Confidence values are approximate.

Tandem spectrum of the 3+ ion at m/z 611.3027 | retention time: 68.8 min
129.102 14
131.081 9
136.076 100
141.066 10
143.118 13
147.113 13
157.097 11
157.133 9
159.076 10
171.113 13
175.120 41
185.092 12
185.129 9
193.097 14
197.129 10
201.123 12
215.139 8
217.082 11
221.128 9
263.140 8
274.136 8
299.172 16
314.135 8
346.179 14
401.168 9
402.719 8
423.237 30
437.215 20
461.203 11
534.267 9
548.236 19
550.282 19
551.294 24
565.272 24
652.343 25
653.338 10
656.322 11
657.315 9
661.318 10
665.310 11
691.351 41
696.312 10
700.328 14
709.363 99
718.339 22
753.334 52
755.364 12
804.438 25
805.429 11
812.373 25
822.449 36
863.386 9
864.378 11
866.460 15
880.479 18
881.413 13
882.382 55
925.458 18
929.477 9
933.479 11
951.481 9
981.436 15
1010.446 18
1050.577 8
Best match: SPSEFLGYELGTQFTR (99%)
Monoisotopic mass: 1830.8788 Da; Mass error: +4.1 ppm; Bond coverage: 12 of 15; Observed mass: 1830.886 Da; Order taken from the database: S1-P2, S3-E4, F14-T15
Assignments: 136.076 -> Imm-Y, 143.118 -> int(LG-CO), 157.097 -> a2, 171.113 -> int(LG), 175.120 -> y1, 185.092 -> b2, 217.082 -> int(SE), 314.135 -> int(PSE), 346.179 -> y6-H2O 2+, 401.168 -> b4, 402.719 -> y7-H2O 2+, 423.237 -> y3, 461.203 -> int(PSEF), 534.267 -> y4-NH3, 548.236 -> b5, 551.294 -> y4, 652.343 -> y5, 661.318 -> b6, 691.351 -> y6-H2O, 700.328 -> b7-H2O, 709.363 -> y6, 718.339 -> b7, 804.438 -> y7-H2O, 805.429 -> y7-NH3, 822.449 -> y7, 863.386 -> b8-H2O, 881.413 -> b8, 933.479 -> y8-H2O, 951.481 -> y8, 1010.446 -> b9
Another precursor seems to contribute: GTDTYVDVVEGMQFDR (3+, m/z 611.28): 159.076 -> b2, 437.215 -> y3, 565.272 -> y4, 696.312 -> y5, 753.334 -> y6, 882.382 -> y7

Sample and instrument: Sample source (organism): Maribacter sp. MAR_2009_72. Experimental condition: strain: MAR_2009_72 (DSM 29384); material: cells; medium: HaHa_100V with 0.3 g/L casamino acids; treatment: galactose; dose: 2 g/L; time: harvest at OD600 0.25. Digest: trypsin. Acquired on Q Exactive HF with HCD.